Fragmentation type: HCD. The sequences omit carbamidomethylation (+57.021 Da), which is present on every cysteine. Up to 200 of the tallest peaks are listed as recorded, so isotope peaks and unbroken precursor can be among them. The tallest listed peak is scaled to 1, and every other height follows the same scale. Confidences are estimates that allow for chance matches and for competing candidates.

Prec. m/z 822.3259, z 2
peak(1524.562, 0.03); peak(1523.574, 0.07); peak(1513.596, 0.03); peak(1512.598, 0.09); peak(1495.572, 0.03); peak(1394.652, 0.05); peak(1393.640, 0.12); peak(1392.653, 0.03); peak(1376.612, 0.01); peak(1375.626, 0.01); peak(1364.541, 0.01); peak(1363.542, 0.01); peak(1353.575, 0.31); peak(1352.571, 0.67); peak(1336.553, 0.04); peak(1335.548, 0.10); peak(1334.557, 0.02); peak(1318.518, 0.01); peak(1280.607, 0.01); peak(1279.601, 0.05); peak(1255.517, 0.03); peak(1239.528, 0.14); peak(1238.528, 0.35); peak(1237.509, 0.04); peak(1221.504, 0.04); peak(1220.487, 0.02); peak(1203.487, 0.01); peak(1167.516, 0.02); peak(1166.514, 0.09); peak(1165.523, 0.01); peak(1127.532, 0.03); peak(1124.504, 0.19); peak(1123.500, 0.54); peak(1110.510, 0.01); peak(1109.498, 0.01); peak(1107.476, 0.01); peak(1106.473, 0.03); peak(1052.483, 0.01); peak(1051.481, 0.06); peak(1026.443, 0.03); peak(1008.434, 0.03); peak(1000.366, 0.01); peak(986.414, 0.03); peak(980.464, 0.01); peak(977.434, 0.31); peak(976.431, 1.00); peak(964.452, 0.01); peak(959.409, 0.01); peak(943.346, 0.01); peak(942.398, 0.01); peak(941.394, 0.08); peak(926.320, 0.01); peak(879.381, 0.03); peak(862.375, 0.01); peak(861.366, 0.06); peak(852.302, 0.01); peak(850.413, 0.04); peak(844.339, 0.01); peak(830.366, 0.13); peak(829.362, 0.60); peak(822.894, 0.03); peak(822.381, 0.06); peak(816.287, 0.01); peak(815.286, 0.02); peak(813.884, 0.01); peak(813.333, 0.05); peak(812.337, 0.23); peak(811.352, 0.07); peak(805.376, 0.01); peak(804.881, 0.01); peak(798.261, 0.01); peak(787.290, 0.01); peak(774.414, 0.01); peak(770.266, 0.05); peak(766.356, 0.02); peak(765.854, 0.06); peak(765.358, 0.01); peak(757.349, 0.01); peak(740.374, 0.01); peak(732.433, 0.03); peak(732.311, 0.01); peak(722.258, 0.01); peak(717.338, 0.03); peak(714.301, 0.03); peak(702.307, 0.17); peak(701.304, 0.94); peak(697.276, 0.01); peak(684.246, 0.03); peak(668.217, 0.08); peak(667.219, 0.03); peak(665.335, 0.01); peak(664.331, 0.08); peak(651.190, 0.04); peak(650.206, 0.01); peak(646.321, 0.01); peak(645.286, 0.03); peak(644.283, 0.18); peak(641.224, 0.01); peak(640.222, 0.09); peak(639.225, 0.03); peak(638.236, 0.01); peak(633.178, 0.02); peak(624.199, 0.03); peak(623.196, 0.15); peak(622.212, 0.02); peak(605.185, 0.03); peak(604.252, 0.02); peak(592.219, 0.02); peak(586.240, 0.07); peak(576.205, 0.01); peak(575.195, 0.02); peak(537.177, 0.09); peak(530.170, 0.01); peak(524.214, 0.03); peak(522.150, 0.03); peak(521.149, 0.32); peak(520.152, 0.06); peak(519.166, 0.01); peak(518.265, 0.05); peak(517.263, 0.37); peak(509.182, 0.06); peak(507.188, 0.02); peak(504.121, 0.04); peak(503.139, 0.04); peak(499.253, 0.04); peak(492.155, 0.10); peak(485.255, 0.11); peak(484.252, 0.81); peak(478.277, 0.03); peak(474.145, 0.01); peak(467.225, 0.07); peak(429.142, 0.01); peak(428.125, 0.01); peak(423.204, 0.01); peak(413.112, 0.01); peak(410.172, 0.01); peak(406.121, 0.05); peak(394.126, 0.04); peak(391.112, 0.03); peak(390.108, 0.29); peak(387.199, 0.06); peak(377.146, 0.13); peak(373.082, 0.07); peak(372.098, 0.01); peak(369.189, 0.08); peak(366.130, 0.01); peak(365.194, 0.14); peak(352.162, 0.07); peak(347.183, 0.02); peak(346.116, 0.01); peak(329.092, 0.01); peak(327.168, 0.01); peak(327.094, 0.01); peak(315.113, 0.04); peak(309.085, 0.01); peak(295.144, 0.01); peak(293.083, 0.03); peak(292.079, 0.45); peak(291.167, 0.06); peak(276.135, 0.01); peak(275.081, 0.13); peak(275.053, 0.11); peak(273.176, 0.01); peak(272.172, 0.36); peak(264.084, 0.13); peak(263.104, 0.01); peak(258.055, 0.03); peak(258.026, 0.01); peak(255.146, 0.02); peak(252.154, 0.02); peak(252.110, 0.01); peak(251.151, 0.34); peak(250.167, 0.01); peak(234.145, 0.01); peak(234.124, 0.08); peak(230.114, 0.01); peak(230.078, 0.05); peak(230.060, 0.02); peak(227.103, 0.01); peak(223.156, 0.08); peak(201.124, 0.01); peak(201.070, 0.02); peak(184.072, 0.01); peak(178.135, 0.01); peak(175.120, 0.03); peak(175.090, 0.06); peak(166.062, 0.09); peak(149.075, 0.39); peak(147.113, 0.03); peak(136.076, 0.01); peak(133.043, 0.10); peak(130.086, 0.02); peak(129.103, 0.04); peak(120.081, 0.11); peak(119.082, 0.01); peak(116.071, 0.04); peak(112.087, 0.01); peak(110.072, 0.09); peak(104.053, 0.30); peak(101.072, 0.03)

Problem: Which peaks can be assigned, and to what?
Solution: 116.071 y1 +P, 272.172 y2 +R, 387.199 y3 +D, 484.252 y4 +P, 644.283 y5 +C, 701.304 y6 +G, 829.362 y7 +Q, 976.431 y8 +F, 1123.500 y9 +F, 1238.528 y10 +D, 1352.571 y11 +N, 1512.598 y12 +C, 292.079 b2 +MC, 406.121 b3 +N, 521.149 b4 +D, 668.217 b5 +F, 815.286 b6 +F, 943.346 b7 +Q, 1000.366 b8 +G, 255.146 y2-NH3, 369.189 y3-H2O, 467.225 y4-NH3, 811.352 y7-H2O, 812.337 y7-NH3, 959.409 y8-NH3, 1106.473 y9-NH3, 1221.504 y10-NH3, 1334.557 y11-H2O, 1335.548 y11-NH3, 1495.572 y12-NH3, 503.139 b4-H2O, 504.121 b4-NH3, 650.206 b5-H2O, 651.190 b5-NH3, 798.261 b6-NH3, 926.320 b7-NH3, 264.084 a2, 640.222 a5, 787.290 a6, 230.078 internal ND, 263.104 internal DF, 275.081 internal CN, 276.135 internal FQ, 295.144 internal FF, 315.113 internal GCP, 346.116 internal QGC, 377.146 internal NDF, 390.108 internal CND, 410.172 internal DFF, 423.204 internal FFQ, 524.214 internal NDFF, 537.177 internal CNDF, 101.072 imm Q, 104.053 imm M, 112.087 imm R-NH3, 120.081 imm F, 133.043 imm C(cam), 273.176 y2+i, 293.083 b2+i, 391.112 internal CND+i, 485.255 y4+i, 522.150 b4+i, 641.224 a5+i, 645.286 y5+i, 702.307 y6+i, 813.333 y7-NH3+i, 816.287 b6+i, 830.366 y7+i, 977.434 y8+i, 1107.476 y9-NH3+i, 1124.504 y9+i, 1239.528 y10+i, 1336.553 y11-NH3+i, 1353.575 y11+i, 1513.596 y12+i

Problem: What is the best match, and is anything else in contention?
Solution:
  MCNDFFQGCPDRP (confidence 99%)